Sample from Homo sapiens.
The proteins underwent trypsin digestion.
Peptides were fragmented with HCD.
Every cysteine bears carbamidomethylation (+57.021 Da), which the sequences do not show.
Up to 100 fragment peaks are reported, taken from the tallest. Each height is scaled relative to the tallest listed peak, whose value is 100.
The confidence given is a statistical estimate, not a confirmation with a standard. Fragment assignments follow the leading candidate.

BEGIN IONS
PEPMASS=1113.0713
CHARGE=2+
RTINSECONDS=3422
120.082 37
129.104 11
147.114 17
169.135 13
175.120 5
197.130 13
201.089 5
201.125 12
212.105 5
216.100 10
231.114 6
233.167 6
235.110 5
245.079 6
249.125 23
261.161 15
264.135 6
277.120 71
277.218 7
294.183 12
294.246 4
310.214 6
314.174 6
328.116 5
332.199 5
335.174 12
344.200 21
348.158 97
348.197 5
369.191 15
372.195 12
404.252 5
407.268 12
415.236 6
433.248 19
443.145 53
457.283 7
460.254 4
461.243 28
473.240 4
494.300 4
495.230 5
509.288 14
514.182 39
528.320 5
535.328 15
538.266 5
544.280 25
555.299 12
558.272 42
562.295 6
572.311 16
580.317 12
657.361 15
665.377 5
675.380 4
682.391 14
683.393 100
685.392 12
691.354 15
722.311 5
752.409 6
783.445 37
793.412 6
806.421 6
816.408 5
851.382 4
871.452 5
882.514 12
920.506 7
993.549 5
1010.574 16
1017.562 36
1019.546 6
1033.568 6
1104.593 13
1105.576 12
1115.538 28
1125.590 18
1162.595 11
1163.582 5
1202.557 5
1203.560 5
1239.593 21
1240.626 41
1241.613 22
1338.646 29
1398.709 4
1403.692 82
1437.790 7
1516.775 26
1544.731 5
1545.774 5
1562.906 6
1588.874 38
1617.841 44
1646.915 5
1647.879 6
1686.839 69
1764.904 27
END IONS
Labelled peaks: 147.114 y(1) +K, 294.183 y(2) +F, 407.268 y(3) +L, 535.328 y(4) +Q, 682.391 y(5) +F, 783.445 y(6) +T, 882.514 y(7) +V, 1010.574 y(8) +Q, 1240.626 y(10) +DD, 1403.692 y(11) +Y, 1516.775 y(12) +I, 1617.841 y(13) +T, 1764.904 y(14) +F, 277.120 b(2) +FE, 348.158 b(3) +A, 461.243 b(4) +L, 129.104 y(1)-H2O, 665.377 y(5)-NH3, 993.549 y(8)-NH3, 691.354 b(6)-H2O, 249.125 a(2), 433.248 a(4), 314.174 int(EAL), 332.199 int(ALF), 348.197 int(VTF), 120.082 Imm-F
Proposed peptide: FEALFTIYDDQVTFQLFK
P(correct): 99%
Modifications: none
Theoretical neutral mass: 2224.1092 Da
Intensity explained: 41%
Protein: Calcipressin-3 (RCAN3, Q9UKA8)
Location: 68-85
Taxon: Homo sapiens
Residues whose order the peaks leave open: F1-E2